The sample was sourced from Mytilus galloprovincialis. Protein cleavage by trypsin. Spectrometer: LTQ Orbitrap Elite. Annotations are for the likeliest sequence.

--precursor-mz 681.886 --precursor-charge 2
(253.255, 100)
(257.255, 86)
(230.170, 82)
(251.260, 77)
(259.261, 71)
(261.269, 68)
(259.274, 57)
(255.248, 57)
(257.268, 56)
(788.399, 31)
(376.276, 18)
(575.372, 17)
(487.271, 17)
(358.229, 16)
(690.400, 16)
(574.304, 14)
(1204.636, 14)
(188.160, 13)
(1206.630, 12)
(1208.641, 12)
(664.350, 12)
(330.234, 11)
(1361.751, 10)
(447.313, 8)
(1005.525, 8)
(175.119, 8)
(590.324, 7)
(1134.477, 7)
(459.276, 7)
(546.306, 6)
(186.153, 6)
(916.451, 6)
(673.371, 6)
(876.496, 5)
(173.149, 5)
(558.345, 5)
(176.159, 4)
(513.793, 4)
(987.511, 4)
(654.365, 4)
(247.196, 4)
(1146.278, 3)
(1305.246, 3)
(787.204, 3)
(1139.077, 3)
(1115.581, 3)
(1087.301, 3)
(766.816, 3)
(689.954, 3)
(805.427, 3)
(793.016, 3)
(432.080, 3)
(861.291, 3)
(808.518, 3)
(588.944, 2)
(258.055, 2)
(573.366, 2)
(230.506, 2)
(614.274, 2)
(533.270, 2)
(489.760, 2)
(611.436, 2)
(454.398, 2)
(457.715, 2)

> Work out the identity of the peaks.
376.276  y1+ +K(tmt)
447.313  y2+ +A
575.372  y3+ +Q
690.400  y4+ +D
876.496  y6+ +SV
358.229  b1+ +(tmt)-Q
487.271  b2+ +E
574.304  b3+ +S
673.371  b4+ +V
788.399  b5+ +D
916.451  b6+ +Q
558.345  y3-NH3+
330.234  a1+
459.276  a2+
546.306  a3+
230.170  intact tag

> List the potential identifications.
(tmt)-QESVDQAK(tmt) (99%)

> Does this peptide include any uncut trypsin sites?
Missed sites: 0.

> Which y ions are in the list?
y1, y2, y3, y4 and y6.

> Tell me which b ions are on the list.
b1, b2, b3, b4, b5 and b6.